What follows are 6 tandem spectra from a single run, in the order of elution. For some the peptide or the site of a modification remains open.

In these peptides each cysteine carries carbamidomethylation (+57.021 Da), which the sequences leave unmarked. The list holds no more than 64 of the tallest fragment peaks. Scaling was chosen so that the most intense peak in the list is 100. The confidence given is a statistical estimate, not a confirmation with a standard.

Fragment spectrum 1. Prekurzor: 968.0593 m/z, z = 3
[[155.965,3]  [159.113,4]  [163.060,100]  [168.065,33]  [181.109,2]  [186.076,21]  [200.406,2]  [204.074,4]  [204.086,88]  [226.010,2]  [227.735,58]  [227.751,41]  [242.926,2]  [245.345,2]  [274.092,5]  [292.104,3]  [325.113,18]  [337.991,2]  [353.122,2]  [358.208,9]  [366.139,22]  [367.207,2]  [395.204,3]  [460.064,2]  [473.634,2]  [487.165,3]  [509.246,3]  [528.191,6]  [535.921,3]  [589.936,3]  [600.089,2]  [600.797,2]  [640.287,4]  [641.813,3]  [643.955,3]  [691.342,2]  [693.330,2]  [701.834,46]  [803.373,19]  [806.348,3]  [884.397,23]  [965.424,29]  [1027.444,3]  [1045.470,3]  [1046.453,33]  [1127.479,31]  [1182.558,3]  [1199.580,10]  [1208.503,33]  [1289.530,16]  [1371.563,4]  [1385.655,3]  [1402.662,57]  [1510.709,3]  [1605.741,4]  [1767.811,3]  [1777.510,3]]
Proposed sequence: SVAHNMTTPNK with an N-glycan of about 1703 Da, composition not settled
Certainty: strong
Could also be: none
Peak labels:
[[155.965,3] [none]  [159.113,4] [a2]  [163.060,100] [none]  [168.065,33] [HexNAc-2H2O oxonium]  [181.109,2] [none]  [186.076,21] [HexNAc-H2O oxonium]  [200.406,2] [none]  [204.074,4] [none]  [204.086,88] [HexNAc oxonium]  [226.010,2] [none]  [227.735,58] [none]  [227.751,41] [none]  [242.926,2] [none]  [245.345,2] [none]  [274.092,5] [none]  [292.104,3] [none]  [325.113,18] [none]  [337.991,2] [none]  [353.122,2] [none]  [358.208,9] [y3]  [366.139,22] [HexHexNAc oxonium]  [367.207,2] [a4]  [395.204,3] [b4]  [460.064,2] [none]  [473.634,2] [none]  [487.165,3] [none]  [509.246,3] [b5]  [528.191,6] [Hex2HexNAc oxonium]  [535.921,3] [Y2+++]  [589.936,3] [Y3+++]  [600.089,2] [none]  [600.797,2] [none]  [640.287,4] [b6]  [641.813,3] [none]  [643.955,3] [Y4+++]  [691.342,2] [y6]  [693.330,2] [none]  [701.834,46] [Y1++]  [803.373,19] [Y2++]  [806.348,3] [none]  [884.397,23] [Y3++]  [965.424,29] [Y4++]  [1027.444,3] [none]  [1045.470,3] [none]  [1046.453,33] [Y5++]  [1127.479,31] [none]  [1182.558,3] [none]  [1199.580,10] [Y0]  [1208.503,33] [none]  [1289.530,16] [none]  [1371.563,4] [none]  [1385.655,3] [none]  [1402.662,57] [Y1]  [1510.709,3] [none]  [1605.741,4] [Y2]  [1767.811,3] [none]  [1777.510,3] [none]]

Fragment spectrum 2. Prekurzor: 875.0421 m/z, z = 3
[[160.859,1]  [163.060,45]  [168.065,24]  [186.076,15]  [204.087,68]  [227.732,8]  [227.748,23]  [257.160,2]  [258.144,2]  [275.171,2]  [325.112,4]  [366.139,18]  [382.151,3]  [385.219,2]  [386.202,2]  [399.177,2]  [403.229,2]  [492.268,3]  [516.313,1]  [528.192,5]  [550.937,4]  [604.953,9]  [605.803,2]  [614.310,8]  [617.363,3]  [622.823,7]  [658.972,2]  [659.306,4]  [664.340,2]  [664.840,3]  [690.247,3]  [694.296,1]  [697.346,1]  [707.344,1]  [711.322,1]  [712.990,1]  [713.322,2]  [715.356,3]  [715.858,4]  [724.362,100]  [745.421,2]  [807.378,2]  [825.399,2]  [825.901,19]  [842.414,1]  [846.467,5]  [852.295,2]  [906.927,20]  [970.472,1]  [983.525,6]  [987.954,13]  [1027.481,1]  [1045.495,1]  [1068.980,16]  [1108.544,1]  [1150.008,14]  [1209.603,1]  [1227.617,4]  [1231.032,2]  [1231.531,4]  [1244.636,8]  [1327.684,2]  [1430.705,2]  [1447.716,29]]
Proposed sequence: FN(HexNAc2Hex6)HTQTIQQK
Certainty: strong
Could also be: none
Peak labels:
[[160.859,1] [none]  [163.060,45] [none]  [168.065,24] [HexNAc-2H2O oxonium]  [186.076,15] [HexNAc-H2O oxonium]  [204.087,68] [HexNAc oxonium]  [227.732,8] [none]  [227.748,23] [none]  [257.160,2] [y2-H2O]  [258.144,2] [y2-NH3]  [275.171,2] [y2]  [325.112,4] [none]  [366.139,18] [HexHexNAc oxonium]  [382.151,3] [b3-NH3]  [385.219,2] [y3-H2O]  [386.202,2] [y3-NH3]  [399.177,2] [b3]  [403.229,2] [y3]  [492.268,3] [y8++]  [516.313,1] [y4]  [528.192,5] [Hex2HexNAc oxonium]  [550.937,4] [Y2+++]  [604.953,9] [Y3+++]  [605.803,2] [none]  [614.310,8] [none]  [617.363,3] [y5]  [622.823,7] [Y0++]  [658.972,2] [Y4+++]  [659.306,4] [Y4+++ iso1]  [664.340,2] [none]  [664.840,3] [none]  [690.247,3] [none]  [694.296,1] [none]  [697.346,1] [none]  [707.344,1] [none]  [711.322,1] [b6-H2O]  [712.990,1] [Y5+++]  [713.322,2] [Y5+++ iso1]  [715.356,3] [none]  [715.858,4] [none]  [724.362,100] [Y1++]  [745.421,2] [y6]  [807.378,2] [none]  [825.399,2] [none]  [825.901,19] [Y2++]  [842.414,1] [b7]  [846.467,5] [y7]  [852.295,2] [none]  [906.927,20] [Y3++]  [970.472,1] [b8]  [983.525,6] [y8]  [987.954,13] [Y4++]  [1027.481,1] [none]  [1045.495,1] [none]  [1068.980,16] [Y5++]  [1108.544,1] [none]  [1150.008,14] [none]  [1209.603,1] [none]  [1227.617,4] [none]  [1231.032,2] [none]  [1231.531,4] [none]  [1244.636,8] [Y0]  [1327.684,2] [none]  [1430.705,2] [none]  [1447.716,29] [Y1]]

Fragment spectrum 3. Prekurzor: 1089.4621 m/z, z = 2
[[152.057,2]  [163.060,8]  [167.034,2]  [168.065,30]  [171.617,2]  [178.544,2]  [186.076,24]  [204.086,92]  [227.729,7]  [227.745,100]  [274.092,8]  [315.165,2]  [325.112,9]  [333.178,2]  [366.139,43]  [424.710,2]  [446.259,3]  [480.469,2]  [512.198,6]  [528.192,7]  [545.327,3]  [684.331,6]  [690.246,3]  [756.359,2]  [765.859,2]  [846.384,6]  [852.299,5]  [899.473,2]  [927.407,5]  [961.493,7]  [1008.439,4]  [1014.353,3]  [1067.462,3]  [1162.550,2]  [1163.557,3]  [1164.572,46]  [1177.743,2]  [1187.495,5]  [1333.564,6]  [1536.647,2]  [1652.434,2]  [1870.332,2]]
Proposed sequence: NSSQVLGEK with an N-glycan of about 1216 Da, composition not settled
Certainty: strong
Could also be: none
Peak labels:
[[152.057,2] [none]  [163.060,8] [none]  [167.034,2] [none]  [168.065,30] [HexNAc-2H2O oxonium]  [171.617,2] [none]  [178.544,2] [none]  [186.076,24] [HexNAc-H2O oxonium]  [204.086,92] [HexNAc oxonium]  [227.729,7] [none]  [227.745,100] [none]  [274.092,8] [none]  [315.165,2] [y3-H2O]  [325.112,9] [none]  [333.178,2] [y3]  [366.139,43] [HexHexNAc oxonium]  [424.710,2] [none]  [446.259,3] [y4]  [480.469,2] [none]  [512.198,6] [none]  [528.192,7] [Hex2HexNAc oxonium]  [545.327,3] [y5]  [684.331,6] [Y2++]  [690.246,3] [none]  [756.359,2] [none]  [765.859,2] [none]  [846.384,6] [Y4++]  [852.299,5] [none]  [899.473,2] [none]  [927.407,5] [Y5++]  [961.493,7] [Y0]  [1008.439,4] [none]  [1014.353,3] [none]  [1067.462,3] [none]  [1162.550,2] [none]  [1163.557,3] [none]  [1164.572,46] [Y1]  [1177.743,2] [none]  [1187.495,5] [none]  [1333.564,6] [none]  [1536.647,2] [none]  [1652.434,2] [none]  [1870.332,2] [none]]

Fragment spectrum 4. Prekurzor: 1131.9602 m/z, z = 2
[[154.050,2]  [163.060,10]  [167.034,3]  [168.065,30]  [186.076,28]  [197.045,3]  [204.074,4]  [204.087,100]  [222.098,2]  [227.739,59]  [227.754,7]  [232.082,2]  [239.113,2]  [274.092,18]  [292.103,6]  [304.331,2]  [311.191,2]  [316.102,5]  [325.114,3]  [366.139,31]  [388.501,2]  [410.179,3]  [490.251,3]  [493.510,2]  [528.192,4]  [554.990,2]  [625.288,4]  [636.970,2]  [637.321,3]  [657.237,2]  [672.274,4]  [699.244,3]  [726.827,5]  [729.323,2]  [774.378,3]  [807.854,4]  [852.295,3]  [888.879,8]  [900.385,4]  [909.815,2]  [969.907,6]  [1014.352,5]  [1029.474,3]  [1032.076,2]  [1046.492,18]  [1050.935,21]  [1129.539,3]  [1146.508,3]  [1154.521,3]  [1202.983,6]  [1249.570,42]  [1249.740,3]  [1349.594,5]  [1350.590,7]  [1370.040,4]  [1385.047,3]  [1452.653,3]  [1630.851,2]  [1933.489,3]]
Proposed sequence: NGTHFDIDK plus an N-glycan near 1216 Da; its composition is open
Certainty: strong
Could also be: none
Peak labels:
[[154.050,2] [none]  [163.060,10] [none]  [167.034,3] [none]  [168.065,30] [HexNAc-2H2O oxonium]  [186.076,28] [HexNAc-H2O oxonium]  [197.045,3] [none]  [204.074,4] [none]  [204.087,100] [HexNAc oxonium]  [222.098,2] [none]  [227.739,59] [none]  [227.754,7] [none]  [232.082,2] [none]  [239.113,2] [internal-TH]  [274.092,18] [none]  [292.103,6] [none]  [304.331,2] [none]  [311.191,2] [none]  [316.102,5] [none]  [325.114,3] [none]  [366.139,31] [HexHexNAc oxonium]  [388.501,2] [none]  [410.179,3] [b4]  [490.251,3] [y4]  [493.510,2] [none]  [528.192,4] [Hex2HexNAc oxonium]  [554.990,2] [none]  [625.288,4] [Y1++]  [636.970,2] [none]  [637.321,3] [y5]  [657.237,2] [none]  [672.274,4] [b6]  [699.244,3] [none]  [726.827,5] [Y2++]  [729.323,2] [none]  [774.378,3] [y6]  [807.854,4] [Y3++]  [852.295,3] [none]  [888.879,8] [Y4++]  [900.385,4] [b8]  [909.815,2] [none]  [969.907,6] [Y5++]  [1014.352,5] [none]  [1029.474,3] [none]  [1032.076,2] [none]  [1046.492,18] [Y0]  [1050.935,21] [none]  [1129.539,3] [none]  [1146.508,3] [none]  [1154.521,3] [none]  [1202.983,6] [none]  [1249.570,42] [Y1]  [1249.740,3] [none]  [1349.594,5] [none]  [1350.590,7] [none]  [1370.040,4] [none]  [1385.047,3] [none]  [1452.653,3] [Y2]  [1630.851,2] [none]  [1933.489,3] [none]]

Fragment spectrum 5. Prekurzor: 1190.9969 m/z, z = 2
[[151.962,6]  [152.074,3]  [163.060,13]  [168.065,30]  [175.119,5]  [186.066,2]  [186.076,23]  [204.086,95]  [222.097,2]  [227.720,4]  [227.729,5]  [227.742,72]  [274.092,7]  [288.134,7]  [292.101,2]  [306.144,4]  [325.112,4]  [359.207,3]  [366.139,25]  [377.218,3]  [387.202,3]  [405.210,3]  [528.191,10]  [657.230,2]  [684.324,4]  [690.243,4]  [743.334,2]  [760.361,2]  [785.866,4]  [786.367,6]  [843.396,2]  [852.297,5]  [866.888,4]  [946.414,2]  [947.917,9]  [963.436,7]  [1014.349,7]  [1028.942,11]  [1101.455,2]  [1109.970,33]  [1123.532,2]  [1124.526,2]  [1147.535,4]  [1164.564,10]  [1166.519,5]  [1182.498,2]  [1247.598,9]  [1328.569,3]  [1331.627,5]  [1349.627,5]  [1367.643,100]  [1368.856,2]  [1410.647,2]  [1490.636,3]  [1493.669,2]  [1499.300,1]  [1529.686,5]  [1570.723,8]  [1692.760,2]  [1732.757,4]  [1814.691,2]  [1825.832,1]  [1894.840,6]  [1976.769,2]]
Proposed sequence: FGTVPNGSTER, glycosylated (about 1216 Da of glycan, composition uncertain)
Certainty: strong
Could also be: none
Peak labels:
[[151.962,6] [none]  [152.074,3] [none]  [163.060,13] [none]  [168.065,30] [HexNAc-2H2O oxonium]  [175.119,5] [y1]  [186.066,2] [none]  [186.076,23] [HexNAc-H2O oxonium]  [204.086,95] [HexNAc oxonium]  [222.097,2] [none]  [227.720,4] [none]  [227.729,5] [none]  [227.742,72] [none]  [274.092,7] [none]  [288.134,7] [b3-H2O]  [292.101,2] [none]  [306.144,4] [b3]  [325.112,4] [none]  [359.207,3] [none]  [366.139,25] [HexHexNAc oxonium]  [377.218,3] [a4]  [387.202,3] [b4-H2O]  [405.210,3] [b4]  [528.191,10] [Hex2HexNAc oxonium]  [657.230,2] [none]  [684.324,4] [Y1++]  [690.243,4] [none]  [743.334,2] [b8-NH3]  [760.361,2] [b8]  [785.866,4] [Y2++]  [786.367,6] [Y2++ iso1]  [843.396,2] [b9-H2O]  [852.297,5] [none]  [866.888,4] [Y3++]  [946.414,2] [none]  [947.917,9] [Y4++]  [963.436,7] [none]  [1014.349,7] [none]  [1028.942,11] [Y5++]  [1101.455,2] [none]  [1109.970,33] [none]  [1123.532,2] [none]  [1124.526,2] [none]  [1147.535,4] [none]  [1164.564,10] [Y0]  [1166.519,5] [none]  [1182.498,2] [none]  [1247.598,9] [none]  [1328.569,3] [none]  [1331.627,5] [none]  [1349.627,5] [none]  [1367.643,100] [Y1]  [1368.856,2] [none]  [1410.647,2] [none]  [1490.636,3] [none]  [1493.669,2] [none]  [1499.300,1] [none]  [1529.686,5] [none]  [1570.723,8] [Y2]  [1692.760,2] [none]  [1732.757,4] [Y3]  [1814.691,2] [none]  [1825.832,1] [none]  [1894.840,6] [Y4]  [1976.769,2] [none]]

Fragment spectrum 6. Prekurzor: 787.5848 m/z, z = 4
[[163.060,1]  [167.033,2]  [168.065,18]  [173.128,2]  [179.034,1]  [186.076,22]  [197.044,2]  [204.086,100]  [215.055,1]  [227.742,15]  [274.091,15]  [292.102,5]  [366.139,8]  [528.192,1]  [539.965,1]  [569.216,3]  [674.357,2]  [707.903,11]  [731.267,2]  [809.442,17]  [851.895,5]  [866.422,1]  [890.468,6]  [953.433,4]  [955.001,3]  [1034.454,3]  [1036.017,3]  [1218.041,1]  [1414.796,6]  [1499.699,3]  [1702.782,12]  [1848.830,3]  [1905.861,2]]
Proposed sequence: none found

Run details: Enzyme used for proteolysis: trypsin. Fragmentation was carried out by HCD.